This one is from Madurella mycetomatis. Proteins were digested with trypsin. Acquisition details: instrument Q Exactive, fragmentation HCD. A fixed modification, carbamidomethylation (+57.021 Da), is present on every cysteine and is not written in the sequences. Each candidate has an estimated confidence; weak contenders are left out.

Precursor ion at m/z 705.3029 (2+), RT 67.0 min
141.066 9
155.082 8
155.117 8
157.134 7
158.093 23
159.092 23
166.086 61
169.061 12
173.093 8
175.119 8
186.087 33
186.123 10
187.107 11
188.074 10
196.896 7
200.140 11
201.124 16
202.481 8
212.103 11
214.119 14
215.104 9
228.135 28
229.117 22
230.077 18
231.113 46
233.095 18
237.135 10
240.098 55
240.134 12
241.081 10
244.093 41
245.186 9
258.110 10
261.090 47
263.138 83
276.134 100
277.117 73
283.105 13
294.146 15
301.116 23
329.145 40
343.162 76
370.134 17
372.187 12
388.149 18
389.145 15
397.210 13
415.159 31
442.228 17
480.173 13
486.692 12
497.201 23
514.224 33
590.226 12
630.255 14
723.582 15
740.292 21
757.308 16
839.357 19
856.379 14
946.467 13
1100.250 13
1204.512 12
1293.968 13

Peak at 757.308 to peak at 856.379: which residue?
Observed 99.071, residue mass 99.068, matched to valine (V).

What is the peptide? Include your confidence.
NADNVDQVMEQF (high)

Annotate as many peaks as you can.
166.086 = y1+; 294.146 = y2+; 186.087 = b2+; 301.116 = b3+; 415.159 = b4+; 514.224 = b5+; 757.308 = b7+; 856.379 = b8+; 276.134 = y2-H2O+; 277.117 = y2-NH3+; 169.061 = b2-NH3+; 283.105 = b3-H2O+; 497.201 = b5-NH3+; 740.292 = b7-NH3+; 839.357 = b8-NH3+; 158.093 = a2+; 329.145 = int DNV; 343.162 = int VDQ; 442.228 = int VDQV